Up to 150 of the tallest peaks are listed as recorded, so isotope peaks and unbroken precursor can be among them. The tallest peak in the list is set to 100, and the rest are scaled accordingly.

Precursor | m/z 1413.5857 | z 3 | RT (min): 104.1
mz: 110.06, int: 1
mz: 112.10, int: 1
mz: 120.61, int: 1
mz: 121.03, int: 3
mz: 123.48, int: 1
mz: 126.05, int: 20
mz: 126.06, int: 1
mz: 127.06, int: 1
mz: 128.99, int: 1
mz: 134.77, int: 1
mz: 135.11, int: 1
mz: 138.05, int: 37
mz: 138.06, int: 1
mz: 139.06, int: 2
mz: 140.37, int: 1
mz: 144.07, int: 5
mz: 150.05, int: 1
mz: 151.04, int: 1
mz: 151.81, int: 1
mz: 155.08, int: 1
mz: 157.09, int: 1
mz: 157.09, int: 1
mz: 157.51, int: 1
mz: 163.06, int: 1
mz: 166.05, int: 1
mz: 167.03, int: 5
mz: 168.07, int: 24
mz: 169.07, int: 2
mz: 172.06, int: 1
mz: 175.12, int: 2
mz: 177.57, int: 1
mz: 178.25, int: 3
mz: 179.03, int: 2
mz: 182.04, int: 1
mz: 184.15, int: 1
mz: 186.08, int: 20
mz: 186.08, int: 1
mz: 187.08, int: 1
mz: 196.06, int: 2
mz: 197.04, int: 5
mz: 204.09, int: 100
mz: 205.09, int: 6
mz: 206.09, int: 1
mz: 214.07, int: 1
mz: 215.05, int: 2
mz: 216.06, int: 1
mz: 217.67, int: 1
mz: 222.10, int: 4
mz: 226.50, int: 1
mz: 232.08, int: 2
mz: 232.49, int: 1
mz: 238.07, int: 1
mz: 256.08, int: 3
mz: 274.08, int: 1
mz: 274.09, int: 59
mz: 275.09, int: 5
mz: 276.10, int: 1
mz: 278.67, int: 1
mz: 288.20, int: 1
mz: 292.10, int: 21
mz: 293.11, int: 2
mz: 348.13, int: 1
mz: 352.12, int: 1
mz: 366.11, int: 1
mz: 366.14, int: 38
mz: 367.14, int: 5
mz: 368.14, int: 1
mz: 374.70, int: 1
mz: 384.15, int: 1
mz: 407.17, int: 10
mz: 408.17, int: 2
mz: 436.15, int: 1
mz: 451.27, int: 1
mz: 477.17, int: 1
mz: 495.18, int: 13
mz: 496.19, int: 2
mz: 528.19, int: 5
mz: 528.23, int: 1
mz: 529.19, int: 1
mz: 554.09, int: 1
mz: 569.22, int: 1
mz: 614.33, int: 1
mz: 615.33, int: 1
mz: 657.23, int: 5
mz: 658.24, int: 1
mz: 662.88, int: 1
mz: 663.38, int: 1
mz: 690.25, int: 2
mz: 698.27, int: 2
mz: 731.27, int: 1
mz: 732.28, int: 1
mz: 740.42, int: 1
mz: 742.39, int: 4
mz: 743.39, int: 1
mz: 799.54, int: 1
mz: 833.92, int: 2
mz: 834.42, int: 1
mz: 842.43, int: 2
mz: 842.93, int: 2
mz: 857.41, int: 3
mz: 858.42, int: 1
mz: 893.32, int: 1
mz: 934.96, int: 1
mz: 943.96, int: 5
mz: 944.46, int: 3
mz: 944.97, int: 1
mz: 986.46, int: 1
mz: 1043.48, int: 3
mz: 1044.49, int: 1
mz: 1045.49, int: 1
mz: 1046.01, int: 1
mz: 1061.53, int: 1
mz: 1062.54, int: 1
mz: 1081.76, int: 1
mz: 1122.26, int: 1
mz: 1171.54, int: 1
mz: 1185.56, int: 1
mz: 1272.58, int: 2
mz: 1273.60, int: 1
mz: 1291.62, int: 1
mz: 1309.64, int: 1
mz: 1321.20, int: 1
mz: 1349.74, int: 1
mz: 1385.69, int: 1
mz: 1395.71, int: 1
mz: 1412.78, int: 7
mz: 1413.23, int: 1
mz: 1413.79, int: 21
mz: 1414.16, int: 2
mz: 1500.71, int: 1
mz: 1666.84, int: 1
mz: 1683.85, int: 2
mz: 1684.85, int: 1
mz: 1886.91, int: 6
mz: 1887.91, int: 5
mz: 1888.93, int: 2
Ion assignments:
175.12 → y1
288.20 → y2
614.33 → y4
742.39 → y5
857.41 → y6
1043.48 → y8
1171.54 → y9
1272.58 → y10
138.05 → HexNAc fragment oxonium
144.07 → HexNAc fragment oxonium
168.07 → HexNAc-2H2O oxonium
186.08 → HexNAc-H2O oxonium
204.09 → HexNAc oxonium
274.09 → NeuAc-H2O oxonium
292.10 → NeuAc oxonium
366.14 → HexHexNAc oxonium
528.19 → Hex2HexNAc oxonium
657.23 → HexHexNAcNeuAc oxonium
842.43 → Y0²⁺
943.96 → Y1²⁺
1886.91 → Y1
139.06 → HexNAc fragment oxonium isotope
169.07 → HexNAc-2H2O oxonium isotope
187.08 → HexNAc-H2O oxonium isotope
205.09 → HexNAc oxonium isotope
206.09 → HexNAc oxonium 2nd isotope
275.09 → NeuAc-H2O oxonium isotope
276.10 → NeuAc-H2O oxonium 2nd isotope
293.11 → NeuAc oxonium isotope
367.14 → HexHexNAc oxonium isotope
368.14 → HexHexNAc oxonium 2nd isotope
529.19 → Hex2HexNAc oxonium isotope
615.33 → y4 isotope
658.24 → HexHexNAcNeuAc oxonium isotope
743.39 → y5 isotope
842.93 → Y0²⁺ isotope
944.46 → Y1²⁺ isotope
1273.60 → y10 isotope
1887.91 → Y1 isotope
1888.93 → Y1 2nd isotope
Candidate: LANLTQGEDQYYLR with an N-glycan of about 2555 Da, composition not settled 90%
Neutral mass: 4237.735 Da

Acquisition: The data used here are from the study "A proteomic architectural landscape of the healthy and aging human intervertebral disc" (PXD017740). Sample source (organism): Homo sapiens. Conditions of this sample: material: intervertebral disc; extract: 4M guanidine hydrochloride extract, tryptic peptides; fraction: high pH reversed-phase fraction 2. Cleavage enzyme: trypsin. Note that the data were acquired on Orbitrap Fusion Lumos with HCD fragmentation.